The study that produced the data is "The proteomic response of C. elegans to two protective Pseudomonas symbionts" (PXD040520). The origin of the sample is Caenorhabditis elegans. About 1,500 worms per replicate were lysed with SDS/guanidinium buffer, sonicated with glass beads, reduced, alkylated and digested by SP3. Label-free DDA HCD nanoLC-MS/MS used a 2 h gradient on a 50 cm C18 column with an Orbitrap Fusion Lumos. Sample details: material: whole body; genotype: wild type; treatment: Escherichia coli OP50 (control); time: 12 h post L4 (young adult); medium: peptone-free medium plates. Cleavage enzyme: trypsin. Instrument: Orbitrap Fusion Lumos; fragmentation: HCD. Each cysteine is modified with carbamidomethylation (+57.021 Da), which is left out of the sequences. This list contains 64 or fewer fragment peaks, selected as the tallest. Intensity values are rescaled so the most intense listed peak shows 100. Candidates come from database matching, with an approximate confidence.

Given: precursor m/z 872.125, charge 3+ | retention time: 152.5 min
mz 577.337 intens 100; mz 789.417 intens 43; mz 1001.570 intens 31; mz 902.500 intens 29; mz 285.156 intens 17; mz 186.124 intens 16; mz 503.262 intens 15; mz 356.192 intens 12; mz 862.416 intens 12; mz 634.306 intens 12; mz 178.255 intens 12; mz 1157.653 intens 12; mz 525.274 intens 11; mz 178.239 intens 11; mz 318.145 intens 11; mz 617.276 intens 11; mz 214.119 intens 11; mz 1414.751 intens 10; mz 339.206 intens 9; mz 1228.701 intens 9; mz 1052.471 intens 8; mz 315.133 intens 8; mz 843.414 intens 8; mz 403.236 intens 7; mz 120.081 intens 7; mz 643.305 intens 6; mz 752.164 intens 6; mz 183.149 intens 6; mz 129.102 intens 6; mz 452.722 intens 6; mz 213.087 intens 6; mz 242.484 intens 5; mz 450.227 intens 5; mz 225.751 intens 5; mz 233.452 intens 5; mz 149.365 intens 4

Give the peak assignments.
imm. F: 120.081
y1-18: 129.102
a2: 186.124
int PD: 213.087
b2: 214.119
b3: 285.156
int QGE: 315.133
int PGY: 318.145
int PIQ: 339.206
b4: 356.192
b5: 503.262
y5: 577.337
b6-17: 617.276
b6: 634.306
y7: 789.417
b8: 862.416
y8: 902.500
y9: 1001.570
y11: 1157.653
y12: 1228.701
y14: 1414.751

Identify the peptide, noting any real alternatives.
NVAAFMVEPIQGEAGVVLPDPGYLK
Conf.: 99%

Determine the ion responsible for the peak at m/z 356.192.
The peak at m/z 356.192 is assigned to b4, which represents the first 4 residues (NVAA), charge 1+.

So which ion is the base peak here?
It is y5 at m/z 577.337: the last 5 residues (PGYLK), charge 1+.

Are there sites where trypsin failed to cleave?
No missed sites.

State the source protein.
Probable ornithine aminotransferase, mitochondrial (oatr-1, Q18040), residues 204 to 228.